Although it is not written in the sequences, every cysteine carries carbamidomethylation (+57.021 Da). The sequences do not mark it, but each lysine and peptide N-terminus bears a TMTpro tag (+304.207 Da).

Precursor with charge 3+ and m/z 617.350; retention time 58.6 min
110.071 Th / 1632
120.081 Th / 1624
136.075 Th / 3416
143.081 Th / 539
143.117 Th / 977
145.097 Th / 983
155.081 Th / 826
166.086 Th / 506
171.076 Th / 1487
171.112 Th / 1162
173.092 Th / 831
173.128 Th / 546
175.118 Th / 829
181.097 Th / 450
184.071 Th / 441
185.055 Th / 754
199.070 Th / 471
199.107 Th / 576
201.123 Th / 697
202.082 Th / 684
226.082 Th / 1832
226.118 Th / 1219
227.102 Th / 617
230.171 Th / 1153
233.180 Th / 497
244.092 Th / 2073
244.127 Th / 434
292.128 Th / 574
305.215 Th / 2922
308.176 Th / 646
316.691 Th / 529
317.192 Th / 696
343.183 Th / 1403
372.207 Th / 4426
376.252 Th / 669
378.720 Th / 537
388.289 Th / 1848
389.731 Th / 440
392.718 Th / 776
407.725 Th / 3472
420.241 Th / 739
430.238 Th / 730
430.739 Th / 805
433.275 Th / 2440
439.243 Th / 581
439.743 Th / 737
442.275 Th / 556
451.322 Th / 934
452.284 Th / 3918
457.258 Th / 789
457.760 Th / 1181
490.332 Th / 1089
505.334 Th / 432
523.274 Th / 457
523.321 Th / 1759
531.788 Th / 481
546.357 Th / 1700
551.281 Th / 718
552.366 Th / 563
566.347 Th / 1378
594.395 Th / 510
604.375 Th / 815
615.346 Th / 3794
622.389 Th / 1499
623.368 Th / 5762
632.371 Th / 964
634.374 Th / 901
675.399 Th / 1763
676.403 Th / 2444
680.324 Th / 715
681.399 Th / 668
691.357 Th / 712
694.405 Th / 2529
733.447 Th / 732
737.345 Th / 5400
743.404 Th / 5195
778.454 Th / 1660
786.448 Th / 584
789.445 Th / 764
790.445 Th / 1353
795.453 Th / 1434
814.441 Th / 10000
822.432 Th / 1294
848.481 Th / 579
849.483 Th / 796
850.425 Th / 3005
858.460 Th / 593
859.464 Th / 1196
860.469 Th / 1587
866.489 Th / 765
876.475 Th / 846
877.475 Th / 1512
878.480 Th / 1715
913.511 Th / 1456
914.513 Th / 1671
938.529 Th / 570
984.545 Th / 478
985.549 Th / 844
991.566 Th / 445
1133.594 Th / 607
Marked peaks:
- 566.347: y2 +KD
- 623.368: y3 +G
- 694.405: y4 +A
- 795.453: y5 +T
- 866.489: y6 +A
- 452.284: b1 +F
- 615.346: b2 +Y
- 743.404: b3 +Q
- 814.441: b4 +A
- 913.511: b5 +V
- 984.545: b6 +A
- 848.481: y6-H2O
- 786.448: a4
- 226.118: int. AAT-H2O
- 244.127: int. AAT
- 120.081: immonium F
- 136.075: immonium Y
- 305.215: tag ion
- 914.513: b5 13C
Suggested sequence: FYQAVAATAGKD
Confidence: 99%
PTMs: only the fixed ones
Formula: C72[13C]14H134N16[15N]4O24
Calculated mass: 1849.0231 Da
Bonds covered: 10 of 11
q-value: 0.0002
Protein: Uncharacterized protein C14orf119 (C14orf119, Q9NWQ9)
Taxon: Homo sapiens
Observed mass: 1849.028 Da
Residues whose order the peaks leave open: K11-D12

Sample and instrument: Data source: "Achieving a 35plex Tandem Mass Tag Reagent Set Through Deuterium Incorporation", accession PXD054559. Material from Homo sapiens was analysed. Conditions of this sample: material: cells. Peptides were generated by digestion with trypsin. Fragmentation type: HCD.